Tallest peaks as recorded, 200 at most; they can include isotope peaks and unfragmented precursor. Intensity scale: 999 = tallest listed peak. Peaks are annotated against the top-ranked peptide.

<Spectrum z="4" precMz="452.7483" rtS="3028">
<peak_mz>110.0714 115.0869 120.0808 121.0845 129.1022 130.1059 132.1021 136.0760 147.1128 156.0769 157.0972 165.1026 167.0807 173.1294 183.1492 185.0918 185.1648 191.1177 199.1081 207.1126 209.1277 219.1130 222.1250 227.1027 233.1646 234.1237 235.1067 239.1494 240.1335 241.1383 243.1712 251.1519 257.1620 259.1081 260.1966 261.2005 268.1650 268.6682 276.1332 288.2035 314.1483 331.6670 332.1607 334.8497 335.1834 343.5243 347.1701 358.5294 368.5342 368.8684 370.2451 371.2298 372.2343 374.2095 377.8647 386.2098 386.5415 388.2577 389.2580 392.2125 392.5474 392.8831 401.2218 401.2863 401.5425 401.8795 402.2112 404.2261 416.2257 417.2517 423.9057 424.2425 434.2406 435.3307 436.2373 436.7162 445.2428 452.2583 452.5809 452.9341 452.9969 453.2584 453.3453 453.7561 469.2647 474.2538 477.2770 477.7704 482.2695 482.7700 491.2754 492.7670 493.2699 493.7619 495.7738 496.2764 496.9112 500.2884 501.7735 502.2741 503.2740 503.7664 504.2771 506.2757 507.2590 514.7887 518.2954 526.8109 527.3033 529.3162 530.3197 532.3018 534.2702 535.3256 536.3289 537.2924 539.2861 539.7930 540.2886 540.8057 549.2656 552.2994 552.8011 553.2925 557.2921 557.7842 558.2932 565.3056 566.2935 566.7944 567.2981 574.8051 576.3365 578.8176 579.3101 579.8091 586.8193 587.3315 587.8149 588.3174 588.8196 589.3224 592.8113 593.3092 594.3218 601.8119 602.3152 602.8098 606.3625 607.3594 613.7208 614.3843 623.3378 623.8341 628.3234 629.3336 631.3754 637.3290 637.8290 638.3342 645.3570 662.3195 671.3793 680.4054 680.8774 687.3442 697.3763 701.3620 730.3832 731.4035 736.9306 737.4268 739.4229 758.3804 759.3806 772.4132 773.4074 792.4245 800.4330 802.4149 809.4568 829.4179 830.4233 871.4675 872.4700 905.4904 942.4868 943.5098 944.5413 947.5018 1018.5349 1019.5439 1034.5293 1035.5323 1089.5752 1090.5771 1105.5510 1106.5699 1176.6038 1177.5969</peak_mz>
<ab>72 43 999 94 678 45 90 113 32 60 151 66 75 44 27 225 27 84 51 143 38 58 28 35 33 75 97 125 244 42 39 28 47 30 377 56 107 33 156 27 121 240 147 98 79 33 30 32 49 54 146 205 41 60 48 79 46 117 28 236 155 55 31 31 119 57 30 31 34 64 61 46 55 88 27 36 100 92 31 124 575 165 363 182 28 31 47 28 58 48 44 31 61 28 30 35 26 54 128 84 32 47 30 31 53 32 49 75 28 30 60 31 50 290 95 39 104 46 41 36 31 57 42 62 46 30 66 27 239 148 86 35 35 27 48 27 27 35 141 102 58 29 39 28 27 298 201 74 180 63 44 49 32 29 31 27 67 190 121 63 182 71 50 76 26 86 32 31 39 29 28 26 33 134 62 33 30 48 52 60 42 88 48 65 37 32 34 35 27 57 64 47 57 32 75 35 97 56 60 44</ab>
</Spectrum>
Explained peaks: 132.10 (y1), 260.20 (y2), 388.26 (y3), 535.33 (y4), 268.17 (y4^2), 606.36 (y5), 436.24 (y11^3), 185.09 (b2), 332.16 (b3), 445.24 (b4), 501.77 (b9^2), 334.85 (b9^3), 566.29 (b10^2), 377.86 (b10^3), 601.81 (b11^2), 401.54 (b11^3), 637.33 (b12^2), 243.17 (y2-NH3), 370.25 (y3-H2O), 371.23 (y3-NH3), 518.30 (y4-NH3), 167.08 (b2-H2O), 314.15 (b3-H2O), 492.77 (b9-H2O^2), 557.29 (b10-H2O^2), 557.78 (b10-NH3^2), 592.81 (b11-H2O^2), 628.32 (b12-H2O^2), 157.10 (a2), 417.25 (a4), 191.12 (int(AF-CO)), 207.11 (int(SF-CO)), 219.11 (int(AF)), 235.11 (int(SF)), 257.16 (int(QK)), 276.13 (int(FQ)), 347.17 (int(AFQ)), 404.23 (int(FQK)), 120.08 (immonium F), 121.08 (immonium F isotope), 261.20 (y2 isotope), 268.67 (y4^2 isotope), 335.18 (b9^3 isotope), 372.23 (y3-NH3 isotope), 389.26 (y3 isotope), 401.88 (b11^3 isotope), 402.21 (b11^3 2nd isotope), 502.27 (b9^2 isotope), 536.33 (y4 isotope), 566.79 (b10^2 isotope), 567.30 (b10^2 2nd isotope), 593.31 (b11-H2O^2 isotope), 602.32 (b11^2 isotope), 637.83 (b12^2 isotope), 638.33 (b12^2 2nd isotope)
Candidate: PSFLGKRTDEAAFQKL
How sure: 0.99
Other contenders: none found
Modified residues: none
Formula: C82H130N22O24
Monoisotopic mass: 1806.9628 Da
Precursor mass error: +0.7 ppm
Share of listed intensity explained: 41%
Cleavages seen: 11 of 15
Species: Homo sapiens

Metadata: The study's record names Escherichia coli and Homo sapiens. Sample details: strain: A549; material: cells. The experiment did not involve protease digestion of the sample. Data were collected with HCD fragmentation on Orbitrap Exploris 480.